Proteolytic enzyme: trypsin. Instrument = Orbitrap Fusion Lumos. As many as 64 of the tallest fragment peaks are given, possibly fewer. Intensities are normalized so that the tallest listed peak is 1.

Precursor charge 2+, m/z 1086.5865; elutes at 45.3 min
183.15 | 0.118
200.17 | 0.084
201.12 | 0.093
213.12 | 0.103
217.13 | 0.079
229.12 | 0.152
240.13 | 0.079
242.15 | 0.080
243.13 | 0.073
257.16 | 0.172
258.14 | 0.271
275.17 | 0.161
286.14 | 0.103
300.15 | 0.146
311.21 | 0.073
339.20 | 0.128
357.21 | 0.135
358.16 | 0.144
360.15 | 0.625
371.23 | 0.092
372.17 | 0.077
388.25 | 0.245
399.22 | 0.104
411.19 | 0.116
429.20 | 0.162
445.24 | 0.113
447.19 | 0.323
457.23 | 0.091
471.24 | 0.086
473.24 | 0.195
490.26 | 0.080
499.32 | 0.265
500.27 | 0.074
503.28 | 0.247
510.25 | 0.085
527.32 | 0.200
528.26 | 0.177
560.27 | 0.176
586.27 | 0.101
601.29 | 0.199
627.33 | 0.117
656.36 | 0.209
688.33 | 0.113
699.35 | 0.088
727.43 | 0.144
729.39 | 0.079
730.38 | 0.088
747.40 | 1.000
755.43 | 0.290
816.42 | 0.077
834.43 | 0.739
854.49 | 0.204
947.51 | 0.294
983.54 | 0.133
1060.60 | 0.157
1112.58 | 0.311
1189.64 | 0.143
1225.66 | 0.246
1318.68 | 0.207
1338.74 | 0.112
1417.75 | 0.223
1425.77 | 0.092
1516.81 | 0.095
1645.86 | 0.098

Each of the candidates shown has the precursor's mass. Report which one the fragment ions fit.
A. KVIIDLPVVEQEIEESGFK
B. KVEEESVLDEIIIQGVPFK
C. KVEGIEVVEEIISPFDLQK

C, peptide KVEGIEVVEEIISPFDLQK. Matched ions (b and y): 0 for A, 1 for B and 22 for C.

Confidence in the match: 99%
Interpreted peaks:
| m/z | ion |
|---|---|
| 200.17 | a2 |
| 201.12 | internal-IS |
| 229.12 | internal-VE |
| 242.15 | internal-LQ |
| 243.13 | internal-IE |
| 257.16 | y2-H2O |
| 258.14 | y2-NH3 |
| 275.17 | y2 |
| 286.14 | internal-VEG |
| 300.15 | internal-EGI |
| 339.20 | b3-H2O |
| 357.21 | b3 |
| 358.16 | internal-VEE |
| 360.15 | internal-PFD |
| 371.23 | y3-NH3 |
| 372.17 | internal-EEI |
| 388.25 | y3 |
| 399.22 | internal-VEGI |
| 429.20 | internal-EGIE |
| 445.24 | internal-ISPF |
| 447.19 | internal-SPFD |
| 457.23 | internal-EVVE |
| 471.24 | internal-VEEI |
| 473.24 | internal-PFDL |
| 499.32 | a5 |
| 503.28 | y4 |
| 527.32 | b5 |
| 601.29 | internal-PFDLQ |
| 656.36 | b6 |
| 727.43 | a7 |
| 729.39 | y6-H2O |
| 730.38 | y6-NH3 |
| 747.40 | y6 |
| 755.43 | b7 |
| 816.42 | y7-H2O |
| 834.43 | y7 |
| 854.49 | b8 |
| 947.51 | y8 |
| 983.54 | b9 |
| 1060.60 | y9 |
| 1112.58 | b10 |
| 1189.64 | y10 |
| 1225.66 | b11 |
| 1318.68 | y11 |
| 1338.74 | b12 |
| 1417.75 | y12 |
| 1425.77 | b13 |
| 1516.81 | y13 |
| 1645.86 | y14 |